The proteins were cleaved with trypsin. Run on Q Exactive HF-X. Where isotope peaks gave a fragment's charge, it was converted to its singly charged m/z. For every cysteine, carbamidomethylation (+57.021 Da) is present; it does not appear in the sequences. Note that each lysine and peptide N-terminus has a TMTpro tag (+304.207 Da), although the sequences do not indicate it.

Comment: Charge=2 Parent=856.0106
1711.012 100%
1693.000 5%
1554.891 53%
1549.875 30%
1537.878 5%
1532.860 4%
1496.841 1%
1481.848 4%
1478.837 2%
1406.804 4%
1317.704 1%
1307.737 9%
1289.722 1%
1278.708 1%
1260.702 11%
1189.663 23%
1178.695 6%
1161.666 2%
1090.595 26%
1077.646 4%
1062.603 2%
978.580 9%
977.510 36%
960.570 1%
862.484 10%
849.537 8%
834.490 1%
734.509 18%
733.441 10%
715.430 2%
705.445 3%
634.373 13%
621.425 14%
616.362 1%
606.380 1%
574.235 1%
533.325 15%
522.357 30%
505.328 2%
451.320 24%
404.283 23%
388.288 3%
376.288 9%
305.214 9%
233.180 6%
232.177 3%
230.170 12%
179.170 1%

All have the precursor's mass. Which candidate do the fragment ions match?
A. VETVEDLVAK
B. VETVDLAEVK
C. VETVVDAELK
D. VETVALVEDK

Answer: A (VETVEDLVAK). b and y ions with a match: 18 for A, 10 for B, 10 for C and 10 for D.

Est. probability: 99%
Identified fragments: p = 1711.012 | b6 = 977.510 | y2 = 522.357 | b7 = 1090.595 | y1 = 451.320 | b8 = 1189.663 | b1 = 404.283 | y4 = 734.509 | b2 = 533.325 | y3 = 621.425 | b3 = 634.373 | b9 = 1260.702 | b5 = 862.484 | b4 = 733.441 | intact tag = 305.214 | a1 = 376.288 | y9 = 1307.737 | y6 = 978.580 | y5 = 849.537 | y8 = 1178.695 | y7 = 1077.646 | a4 = 705.445 | b4-H2O = 715.430 | a7 = 1062.603 | y8-NH3 = 1161.666 | a2 = 505.328 | b3-H2O = 616.362 | a3 = 606.380 | a5 = 834.490 | y6-H2O = 960.570 | y9-H2O = 1289.722